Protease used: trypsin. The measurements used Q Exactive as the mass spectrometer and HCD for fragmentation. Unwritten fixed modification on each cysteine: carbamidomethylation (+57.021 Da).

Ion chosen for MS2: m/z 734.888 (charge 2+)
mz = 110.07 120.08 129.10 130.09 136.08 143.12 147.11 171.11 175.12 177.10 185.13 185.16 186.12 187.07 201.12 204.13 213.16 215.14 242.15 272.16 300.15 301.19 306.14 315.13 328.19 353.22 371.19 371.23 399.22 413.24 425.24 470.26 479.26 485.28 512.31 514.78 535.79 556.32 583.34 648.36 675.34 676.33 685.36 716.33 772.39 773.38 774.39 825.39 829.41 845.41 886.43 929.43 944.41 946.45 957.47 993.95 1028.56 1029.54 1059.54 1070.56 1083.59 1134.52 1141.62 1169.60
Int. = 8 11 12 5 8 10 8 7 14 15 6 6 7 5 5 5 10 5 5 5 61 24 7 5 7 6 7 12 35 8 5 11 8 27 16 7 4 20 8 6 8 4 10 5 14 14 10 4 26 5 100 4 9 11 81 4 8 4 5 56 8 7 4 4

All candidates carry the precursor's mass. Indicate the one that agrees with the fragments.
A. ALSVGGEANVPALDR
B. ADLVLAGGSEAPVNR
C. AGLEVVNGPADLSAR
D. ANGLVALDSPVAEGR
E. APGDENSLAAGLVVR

B
b and y ion matches: 6 for A, 15 for B, 4 for C, 1 for D and 1 for E.

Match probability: 99%
Peak annotations:
175.12,y1+ +R
485.28,y4+ +PVN
556.32,y5+ +A
685.36,y6+ +E
772.39,y7+ +S
829.41,y8+ +G
886.43,y9+ +G
957.47,y10+ +A
1070.56,y11+ +L
535.79,y11++
187.07,b2+ +AD
300.15,b3+ +L
399.22,b4+ +V
512.31,b5+ +L
583.34,b6+ +A
272.16,a3+
185.13,int LA
185.16,int LV-CO
213.16,int LV
242.15,int LAG
328.19,int DLV